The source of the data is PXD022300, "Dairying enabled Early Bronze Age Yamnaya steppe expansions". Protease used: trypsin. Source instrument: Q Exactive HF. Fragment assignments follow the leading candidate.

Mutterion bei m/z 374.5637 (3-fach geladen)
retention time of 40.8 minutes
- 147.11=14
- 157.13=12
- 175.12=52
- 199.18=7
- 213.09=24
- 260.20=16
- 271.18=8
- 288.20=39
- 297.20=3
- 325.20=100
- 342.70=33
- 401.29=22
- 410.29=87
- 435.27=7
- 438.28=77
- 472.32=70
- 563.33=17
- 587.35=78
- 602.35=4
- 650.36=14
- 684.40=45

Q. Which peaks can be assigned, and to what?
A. y1 at 175.12; y2 at 288.20; y3 at 401.29; y4 at 472.32; y5 at 587.35; y6 at 684.40; y6²⁺ at 342.70; b3 at 325.20; b4 at 438.28; b6 at 650.36; y2-NH3 at 271.18; a3 at 297.20; a4 at 410.29; PD internal at 213.09

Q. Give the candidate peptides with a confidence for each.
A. {"RPAIPDALLR": "99%"}